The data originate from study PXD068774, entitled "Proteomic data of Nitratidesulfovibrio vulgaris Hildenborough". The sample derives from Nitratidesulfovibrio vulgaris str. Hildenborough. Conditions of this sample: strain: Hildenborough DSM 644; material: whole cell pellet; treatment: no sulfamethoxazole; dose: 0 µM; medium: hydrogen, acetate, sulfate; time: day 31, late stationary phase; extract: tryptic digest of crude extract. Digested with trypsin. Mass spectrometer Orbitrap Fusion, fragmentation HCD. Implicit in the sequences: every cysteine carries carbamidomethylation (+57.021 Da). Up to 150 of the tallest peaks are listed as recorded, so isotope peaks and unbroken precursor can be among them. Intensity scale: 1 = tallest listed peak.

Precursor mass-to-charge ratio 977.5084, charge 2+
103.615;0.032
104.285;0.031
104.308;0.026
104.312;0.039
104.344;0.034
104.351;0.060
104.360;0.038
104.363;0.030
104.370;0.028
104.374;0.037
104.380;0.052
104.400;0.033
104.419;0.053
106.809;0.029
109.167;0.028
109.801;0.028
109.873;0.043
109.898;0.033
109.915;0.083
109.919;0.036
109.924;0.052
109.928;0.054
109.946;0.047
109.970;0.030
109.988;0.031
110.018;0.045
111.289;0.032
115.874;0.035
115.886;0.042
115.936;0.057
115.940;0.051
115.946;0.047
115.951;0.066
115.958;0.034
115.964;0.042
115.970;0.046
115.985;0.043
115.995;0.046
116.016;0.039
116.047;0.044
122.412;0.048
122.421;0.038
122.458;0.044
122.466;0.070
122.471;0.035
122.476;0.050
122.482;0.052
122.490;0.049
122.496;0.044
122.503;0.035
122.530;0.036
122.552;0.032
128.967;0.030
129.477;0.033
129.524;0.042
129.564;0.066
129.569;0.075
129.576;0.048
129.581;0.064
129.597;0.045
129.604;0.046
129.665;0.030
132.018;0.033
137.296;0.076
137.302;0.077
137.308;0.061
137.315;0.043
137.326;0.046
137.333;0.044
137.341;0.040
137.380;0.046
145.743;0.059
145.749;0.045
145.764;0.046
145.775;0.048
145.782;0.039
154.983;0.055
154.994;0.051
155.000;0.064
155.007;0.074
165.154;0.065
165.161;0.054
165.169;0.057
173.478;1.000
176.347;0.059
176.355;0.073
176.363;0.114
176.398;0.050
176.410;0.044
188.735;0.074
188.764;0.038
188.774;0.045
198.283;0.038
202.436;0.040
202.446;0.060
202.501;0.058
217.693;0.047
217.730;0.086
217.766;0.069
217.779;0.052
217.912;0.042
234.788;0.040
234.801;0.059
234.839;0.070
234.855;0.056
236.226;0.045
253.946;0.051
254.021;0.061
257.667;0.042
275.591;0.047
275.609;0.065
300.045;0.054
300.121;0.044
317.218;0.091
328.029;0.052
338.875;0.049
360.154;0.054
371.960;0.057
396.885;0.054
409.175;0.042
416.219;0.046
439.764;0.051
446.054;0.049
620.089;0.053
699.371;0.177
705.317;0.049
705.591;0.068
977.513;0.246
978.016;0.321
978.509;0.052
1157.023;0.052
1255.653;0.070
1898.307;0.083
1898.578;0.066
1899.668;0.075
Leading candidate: KGDVLADGPGIEDGELALGK
Chance of being right: 0.60
Other possibilities: something else (0.40)
Precursor neutral mass: 1953.002 Da
Matched peaks:
317.218	y(3)
699.371	b(7)
977.513	prec++
978.016	prec++ isotope
978.509	prec++ 2nd isotope
1255.653	y(13)